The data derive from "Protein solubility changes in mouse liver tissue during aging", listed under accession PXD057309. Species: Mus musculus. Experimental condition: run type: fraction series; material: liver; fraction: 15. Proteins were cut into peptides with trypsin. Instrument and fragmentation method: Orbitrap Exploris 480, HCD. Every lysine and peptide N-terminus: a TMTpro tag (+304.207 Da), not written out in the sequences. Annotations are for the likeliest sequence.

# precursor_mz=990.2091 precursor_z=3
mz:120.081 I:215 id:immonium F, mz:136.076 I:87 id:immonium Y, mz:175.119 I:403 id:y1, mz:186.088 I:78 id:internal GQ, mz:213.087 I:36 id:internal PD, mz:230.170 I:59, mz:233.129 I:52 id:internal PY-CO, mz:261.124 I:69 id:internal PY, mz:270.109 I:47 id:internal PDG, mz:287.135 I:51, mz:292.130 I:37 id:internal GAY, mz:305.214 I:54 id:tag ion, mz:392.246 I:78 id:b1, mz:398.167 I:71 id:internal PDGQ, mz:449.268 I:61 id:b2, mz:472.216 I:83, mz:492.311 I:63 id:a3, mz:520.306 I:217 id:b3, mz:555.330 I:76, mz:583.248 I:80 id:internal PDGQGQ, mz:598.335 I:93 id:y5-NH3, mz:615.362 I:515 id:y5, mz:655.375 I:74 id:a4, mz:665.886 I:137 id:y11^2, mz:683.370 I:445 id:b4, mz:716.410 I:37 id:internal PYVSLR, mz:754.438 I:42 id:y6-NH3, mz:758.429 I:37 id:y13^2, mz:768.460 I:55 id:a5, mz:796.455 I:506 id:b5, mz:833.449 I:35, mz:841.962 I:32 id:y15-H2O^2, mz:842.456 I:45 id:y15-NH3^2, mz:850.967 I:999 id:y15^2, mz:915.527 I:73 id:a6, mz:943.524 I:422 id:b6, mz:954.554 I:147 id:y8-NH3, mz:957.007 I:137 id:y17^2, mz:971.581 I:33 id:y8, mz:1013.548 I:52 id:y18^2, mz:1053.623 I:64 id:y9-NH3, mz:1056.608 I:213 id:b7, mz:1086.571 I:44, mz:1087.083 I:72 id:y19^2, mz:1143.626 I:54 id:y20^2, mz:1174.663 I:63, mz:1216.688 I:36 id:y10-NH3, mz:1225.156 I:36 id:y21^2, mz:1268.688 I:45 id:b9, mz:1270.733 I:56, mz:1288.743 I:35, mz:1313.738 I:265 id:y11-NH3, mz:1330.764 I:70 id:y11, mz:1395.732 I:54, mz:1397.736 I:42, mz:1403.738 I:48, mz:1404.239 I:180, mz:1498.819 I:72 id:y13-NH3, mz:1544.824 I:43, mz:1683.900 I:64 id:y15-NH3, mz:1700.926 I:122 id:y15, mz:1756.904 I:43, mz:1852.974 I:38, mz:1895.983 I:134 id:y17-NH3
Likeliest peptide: SGAYLFLPDGQGQPYVSLRPPFVR (99%)
Calculated mass: 2967.5932 Da
Mass error: +4.1 ppm
Intensity explained: 88%
Organism: Mus musculus